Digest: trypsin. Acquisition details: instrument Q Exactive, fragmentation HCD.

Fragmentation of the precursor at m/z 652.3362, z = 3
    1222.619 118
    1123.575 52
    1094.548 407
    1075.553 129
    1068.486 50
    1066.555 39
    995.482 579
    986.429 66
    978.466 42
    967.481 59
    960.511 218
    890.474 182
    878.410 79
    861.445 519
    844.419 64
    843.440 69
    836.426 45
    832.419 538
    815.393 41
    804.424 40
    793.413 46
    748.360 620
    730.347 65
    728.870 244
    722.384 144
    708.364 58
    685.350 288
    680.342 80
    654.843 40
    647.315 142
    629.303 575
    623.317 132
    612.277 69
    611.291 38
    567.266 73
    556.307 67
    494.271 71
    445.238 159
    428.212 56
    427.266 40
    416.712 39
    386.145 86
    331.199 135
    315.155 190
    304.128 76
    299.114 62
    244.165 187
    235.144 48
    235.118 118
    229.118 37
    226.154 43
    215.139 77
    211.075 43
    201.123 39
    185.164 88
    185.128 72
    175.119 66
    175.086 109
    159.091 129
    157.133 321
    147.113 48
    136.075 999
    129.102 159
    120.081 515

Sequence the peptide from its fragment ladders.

The precursor, m/z 652.3362 with charge state 3+, has neutral mass 1953.987 Da.

y series (read from the C-terminus; start 19.018, water plus a proton):
y1 147.113: +128.095 = K
y2 244.165: +97.052 = P
y3 331.199: +87.034 = S
y4 445.238: +114.039 = N
y 647.315: +202.077 = perhaps A + M, or D + S, or T + T (order unknown)
y 748.360: +101.045 = T
y 861.445: +113.085 = L/I
y 960.511: +99.066 = V
y 1123.575: +163.064 = Y
From the end of the y ladder to the whole peptide (MH+): 831.42 = an unresolved gap

With a proton (1.007) as the starting point, the b ladder from the N-terminus reads:
b 427.266: +426.259 = an unresolved gap
b 556.307: +129.041 = E
b 685.350: +129.043 = E
b 832.419: +147.069 = F
b 995.482: +163.063 = Y
b 1094.548: +99.066 = V

Together the steps give (426.259 Da)EEFYVLT(202.077 Da)NSPK, with each open stretch written as its mass. L is written for L/I.

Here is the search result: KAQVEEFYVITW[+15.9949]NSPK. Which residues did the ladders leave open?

426.259 Da is KAQV, whose residues add up to 426.259.
202.077 Da is W[+15.9949], whose residues add up to 202.074.
Calculated mass 1953.984 Da; observed 1953.987 Da.

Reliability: 0.90
Annotated peaks: 147.113 [y1], 244.165 [y2], 331.199 [y3], 445.238 [y4], 647.315 [y5], 748.360 [y6], 861.445 [y7], 960.511 [y8], 1123.575 [y9], 427.266 [b4], 556.307 [b5], 685.350 [b6], 832.419 [b7], 416.712 [b7++], 995.482 [b8], 1094.548 [b9], 654.843 [b11++], 129.102 [y1-H2O], 226.154 [y2-H2O], 428.212 [y4-NH3], 629.303 [y5-H2O], 315.155 [y5-H2O++], 730.347 [y6-H2O], 843.440 [y7-H2O], 844.419 [y7-NH3], 815.393 [b7-NH3], 804.424 [a7], 967.481 [a8], 1066.555 [a9], 201.123 [internal VE-CO], 215.139 [internal IT], 229.118 [internal VE], 304.128 [internal TW[+15.9949]], 120.081 [F immonium], 136.075 [Y immonium], 159.091 [W immonium]